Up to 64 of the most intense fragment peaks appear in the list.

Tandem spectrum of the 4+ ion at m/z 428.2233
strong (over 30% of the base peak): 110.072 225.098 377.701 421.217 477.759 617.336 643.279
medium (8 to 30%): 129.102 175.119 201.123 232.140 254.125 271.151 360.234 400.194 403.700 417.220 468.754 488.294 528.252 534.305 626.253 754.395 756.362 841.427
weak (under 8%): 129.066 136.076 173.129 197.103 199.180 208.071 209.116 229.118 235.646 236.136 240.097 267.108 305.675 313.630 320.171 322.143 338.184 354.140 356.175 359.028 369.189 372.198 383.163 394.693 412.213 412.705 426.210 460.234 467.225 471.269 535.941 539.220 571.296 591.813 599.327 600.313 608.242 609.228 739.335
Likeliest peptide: NREQDLLSHEQKGR (0.99)
Chemical formula: C69H116N26O25
Theoretical neutral mass: 1708.8605 Da
Backbone bonds with an ion: 12 of 13
Protein: Semenogelin-1 (SEMG1, P04279)
Organism: Homo sapiens
Observed mass: 1708.864 Da
Stretches of unproven order: N1-R2
Ions assigned:
immonium H 110.07
int LS-CO 173.13
y1 175.12
int SH-CO 197.10
int LS 201.12
int SH 225.10
int DL 229.12
y2 232.14
y4-NH3++ 236.14
b2-NH3 254.13
int HE 267.11
b2 271.15
b5-NH3++ 313.63
int LSH-H2O 320.17
b5++ 322.14
int LSH 338.18
int SHE 354.14
y3 360.23
y6-NH3++ 369.19
a3 372.20
y6++ 377.70
b3-NH3 383.16
b3 400.19
y7-H2O++ 412.21
y7-NH3++ 412.71
y7++ 421.22
int LSHE 467.23
y8-H2O++ 468.75
y4-NH3 471.27
y8++ 477.76
y4 488.29
b4 528.25
y9++ 534.31
y10++ 591.81
y5-H2O 599.33
y5-NH3 600.31
y5 617.34
b5-NH3 626.25
b5 643.28
b6-NH3 739.34
y6 754.40
b6 756.36
y7 841.43

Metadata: Sample species: Homo sapiens. Development of a multiplex selected reaction monitoring assay for 15 human tissue kallikreins using synthetic heavy-labeled peptides. Performance was tested on several mass spectrometers and on seminal plasma, sweat and cervico-vaginal fluid. The sample: material: seminal plasma. Ion dissociation was performed by HCD.